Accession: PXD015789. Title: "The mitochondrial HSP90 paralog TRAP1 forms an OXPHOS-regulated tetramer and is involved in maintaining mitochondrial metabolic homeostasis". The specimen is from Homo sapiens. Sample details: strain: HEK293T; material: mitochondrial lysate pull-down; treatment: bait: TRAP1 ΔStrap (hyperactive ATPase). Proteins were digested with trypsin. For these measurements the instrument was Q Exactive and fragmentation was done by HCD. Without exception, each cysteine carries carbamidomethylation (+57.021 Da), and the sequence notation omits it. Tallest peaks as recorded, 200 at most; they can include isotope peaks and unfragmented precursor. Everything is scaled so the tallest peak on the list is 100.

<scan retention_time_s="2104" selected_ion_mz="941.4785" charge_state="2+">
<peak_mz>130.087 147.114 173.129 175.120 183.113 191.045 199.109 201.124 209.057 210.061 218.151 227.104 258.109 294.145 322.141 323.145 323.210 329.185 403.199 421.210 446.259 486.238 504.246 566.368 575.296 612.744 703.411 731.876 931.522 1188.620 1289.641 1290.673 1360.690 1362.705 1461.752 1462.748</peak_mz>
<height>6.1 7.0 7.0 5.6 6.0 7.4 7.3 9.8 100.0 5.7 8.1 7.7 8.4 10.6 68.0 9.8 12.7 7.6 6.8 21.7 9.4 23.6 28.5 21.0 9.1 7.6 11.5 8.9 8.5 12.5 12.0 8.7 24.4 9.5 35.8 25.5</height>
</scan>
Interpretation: EGIVTATEQEVKEDIAK + a sodium ion in place of a proton (+21.982 Da) (site open) - 0.90
Protein match: Heat shock protein 75 kDa, mitochondrial (TRAP1, Q12931)
Protein positions: 450-466
Observed mass: 1880.942 Da
Peak assignments: b2 at 209.057; b3 at 322.141; y13 at 1461.752; b5-H2O at 504.246; y13 iso1 at 1462.748; y12 at 1360.690; b4 at 421.210; y10 at 1188.620; y11 at 1289.641; y6 at 703.411; a3 at 294.145; b3 iso1 at 323.145; y2-NH3 at 201.124; y4 at 446.259; y5 at 575.296; y8 at 931.522; internal-EQ at 258.109; y2 at 218.151; b2-H2O at 191.045; y1 at 147.114; b4-H2O at 403.199; y1-NH3 at 130.087; b2 iso1 at 210.061